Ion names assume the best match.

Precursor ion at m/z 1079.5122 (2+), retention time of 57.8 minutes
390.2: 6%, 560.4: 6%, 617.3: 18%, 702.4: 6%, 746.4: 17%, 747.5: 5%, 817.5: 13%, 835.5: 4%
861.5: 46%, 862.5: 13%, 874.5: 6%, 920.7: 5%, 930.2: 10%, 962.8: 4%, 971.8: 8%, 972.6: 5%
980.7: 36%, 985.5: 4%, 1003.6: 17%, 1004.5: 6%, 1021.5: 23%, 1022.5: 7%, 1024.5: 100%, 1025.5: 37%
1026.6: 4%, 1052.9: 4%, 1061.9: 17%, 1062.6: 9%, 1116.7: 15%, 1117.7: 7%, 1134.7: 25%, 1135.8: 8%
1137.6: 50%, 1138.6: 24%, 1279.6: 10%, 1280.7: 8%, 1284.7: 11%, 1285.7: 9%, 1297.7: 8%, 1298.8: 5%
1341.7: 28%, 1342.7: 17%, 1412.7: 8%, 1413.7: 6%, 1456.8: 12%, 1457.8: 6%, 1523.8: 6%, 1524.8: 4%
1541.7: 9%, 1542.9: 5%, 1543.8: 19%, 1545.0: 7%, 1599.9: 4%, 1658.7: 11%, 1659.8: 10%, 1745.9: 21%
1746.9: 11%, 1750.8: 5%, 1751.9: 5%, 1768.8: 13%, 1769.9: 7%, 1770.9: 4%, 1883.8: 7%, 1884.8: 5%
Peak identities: 390.2 y3; 560.4 y5; 617.3 y6; 702.4 b7; 746.4 y7; 747.5 y7 isotope; 817.5 b8; 861.5 y8; 862.5 y8 isotope; 874.5 b9; 930.2 y17++; 980.7 y18++; 1003.6 b10-H2O; 1021.5 b10; 1022.5 b10 isotope; 1024.5 y9; 1025.5 y9 isotope; 1116.7 b11-H2O; 1117.7 b11-H2O isotope; 1134.7 b11; 1135.8 b11 isotope; 1137.6 y10; 1138.6 y10 isotope; 1279.6 b12-H2O; 1284.7 y11; 1285.7 y11 isotope; 1297.7 b12; 1298.8 b12 isotope; 1341.7 y12; 1342.7 y12 isotope; 1412.7 b13; 1413.7 b13 isotope; 1456.8 y13; 1457.8 y13 isotope; 1523.8 b14-H2O; 1524.8 b14-H2O isotope; 1541.7 b14; 1542.9 b14 isotope; 1543.8 y14; 1545.0 y14 isotope; 1658.7 y15; 1659.8 y15 isotope; 1745.9 y16; 1746.9 y16 isotope; 1750.8 b17-H2O; 1768.8 b17; 1769.9 b17 isotope; 1883.8 b18; 1884.8 b18 isotope
Top candidate: VVTLSDSDGFIYDEGGIDQK, 0.99
PTMs: none
Elemental formula: C94H144N22O36
Monoisotopic mass: 2157.0114 Da
Mass error: -0.7 ppm
Observed mass: 2157.010 Da

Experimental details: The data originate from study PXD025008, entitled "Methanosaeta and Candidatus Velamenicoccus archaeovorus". The sample: run type: fraction series; organism: Methanosaeta and Candidatus Velamenicoccus archaeovorus (enrichment culture); material: cells; medium: methanogenic medium with limonene as carbon source; extract: 10 000 S pellet (10kS cells); fraction: gel slice 02. Digestion of the proteins employed trypsin. The spectra come from LTQ Orbitrap Velos, and fragmentation was by CID. The fragment scans are low resolution (about ±0.5 m/z).